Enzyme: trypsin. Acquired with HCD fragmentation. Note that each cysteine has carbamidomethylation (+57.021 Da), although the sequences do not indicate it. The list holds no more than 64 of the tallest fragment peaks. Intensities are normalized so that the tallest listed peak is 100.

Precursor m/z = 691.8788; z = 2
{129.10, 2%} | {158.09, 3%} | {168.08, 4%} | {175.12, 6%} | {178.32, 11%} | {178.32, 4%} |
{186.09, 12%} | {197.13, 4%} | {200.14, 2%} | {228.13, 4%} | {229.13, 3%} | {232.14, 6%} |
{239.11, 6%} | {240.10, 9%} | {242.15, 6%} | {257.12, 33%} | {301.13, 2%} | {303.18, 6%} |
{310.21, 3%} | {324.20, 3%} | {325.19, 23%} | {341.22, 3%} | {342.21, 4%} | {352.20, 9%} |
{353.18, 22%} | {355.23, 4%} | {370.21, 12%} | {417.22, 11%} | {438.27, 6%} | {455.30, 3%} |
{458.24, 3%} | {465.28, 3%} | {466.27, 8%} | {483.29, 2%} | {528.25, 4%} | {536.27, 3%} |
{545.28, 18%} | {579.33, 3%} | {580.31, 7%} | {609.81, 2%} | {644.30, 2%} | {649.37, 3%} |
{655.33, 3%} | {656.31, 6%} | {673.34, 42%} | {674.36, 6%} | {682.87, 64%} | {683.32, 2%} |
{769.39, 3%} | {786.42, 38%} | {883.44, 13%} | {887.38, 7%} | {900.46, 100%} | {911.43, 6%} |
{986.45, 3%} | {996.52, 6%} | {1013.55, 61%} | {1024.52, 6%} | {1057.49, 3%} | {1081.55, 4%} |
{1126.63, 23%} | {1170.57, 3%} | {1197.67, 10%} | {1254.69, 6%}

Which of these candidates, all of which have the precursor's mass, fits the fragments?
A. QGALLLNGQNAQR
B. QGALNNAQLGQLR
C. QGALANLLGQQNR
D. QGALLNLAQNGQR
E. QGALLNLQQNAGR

Answer: E
b and y ions that find a matching peak: 12 for A, 8 for B, 10 for C, 13 for D and 16 for E.

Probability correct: 0.99
Fragment ions:
158.09 → a2
168.08 → b2-18
175.12 → y1
186.09 → b2
200.14 → internal LN-28
228.13 → internal LN
229.13 → a3
232.14 → y2
239.11 → b3-18
240.10 → b3-17
242.15 → internal LQ
257.12 → b3
303.18 → y3
341.22 → internal LLN
342.21 → a4
352.20 → b4-18
353.18 → b4-17
355.23 → internal GALL
370.21 → b4
417.22 → y4
455.30 → a5
465.28 → b5-18
466.27 → b5-17
483.29 → b5
528.25 → y5-17
545.28 → y5
579.33 → b6-18
580.31 → b6-17
656.31 → y6-17
673.34 → y6
682.87 → parent-18^2+
769.39 → y7-17
786.42 → y7
883.44 → y8-17
900.46 → y8
996.52 → y9-17
1013.55 → y9
1126.63 → y10
1197.67 → y11
1254.69 → y12